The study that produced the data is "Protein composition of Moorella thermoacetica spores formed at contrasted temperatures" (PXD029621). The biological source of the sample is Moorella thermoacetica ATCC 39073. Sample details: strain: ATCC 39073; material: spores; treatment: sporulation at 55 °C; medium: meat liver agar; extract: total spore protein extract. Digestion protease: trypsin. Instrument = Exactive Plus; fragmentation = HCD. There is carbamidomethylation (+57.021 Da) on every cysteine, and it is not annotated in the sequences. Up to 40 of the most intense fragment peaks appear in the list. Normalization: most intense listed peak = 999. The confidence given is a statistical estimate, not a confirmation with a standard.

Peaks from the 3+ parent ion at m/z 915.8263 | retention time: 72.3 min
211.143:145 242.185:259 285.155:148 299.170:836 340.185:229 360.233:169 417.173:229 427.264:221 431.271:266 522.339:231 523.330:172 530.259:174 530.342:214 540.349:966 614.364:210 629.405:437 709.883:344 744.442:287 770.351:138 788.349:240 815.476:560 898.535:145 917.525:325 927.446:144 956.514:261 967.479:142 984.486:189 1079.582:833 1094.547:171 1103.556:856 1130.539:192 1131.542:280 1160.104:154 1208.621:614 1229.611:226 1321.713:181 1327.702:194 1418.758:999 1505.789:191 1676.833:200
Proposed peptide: NALKIPGFDLGNSPLEYTADVVAGKR
Posterior probability: 99%
Modifications: none; Molecular formula: C123H197N33O38; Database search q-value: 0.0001; Residues whose order the peaks leave open: N1-L3, P6-D9, G11-N12, Y17-T18, G24-R26
Identified fragments:
| m/z | ion |
|---|---|
| 1418.76 | y13 |
| 540.35 | b5 |
| 1103.56 | y21(2+) |
| 299.17 | b3 |
| 1079.58 | y10 |
| 1208.62 | y11 |
| 815.48 | y8 |
| 629.41 | y6 |
| 709.88 | y13(2+) |
| 744.44 | y7 |
| 431.27 | y4 |
| 956.51 | b9 |
| 242.19 | internal LK |
| 522.34 | b5-18 |
| 417.17 | internal PGFD |
| 340.19 | internal PLE |
| 427.26 | b4 |
| 530.34 | y5 |
| 1676.83 | y16 |
| 1327.70 | b13 |
| 1505.79 | y14 |
| 1321.71 | y12 |
| 530.26 | internal PGFDL |
| 523.33 | b5-17 |
| 1094.55 | y21-18(2+) |
| 360.23 | y3 |
| 1160.10 | y22(2+) |
| 211.14 | internal IP |
Probably mixed in: AVNFGIVYGISDYGLSR [z=2] - b3 285.16, y9 967.48, y10 1130.54, y11 1229.61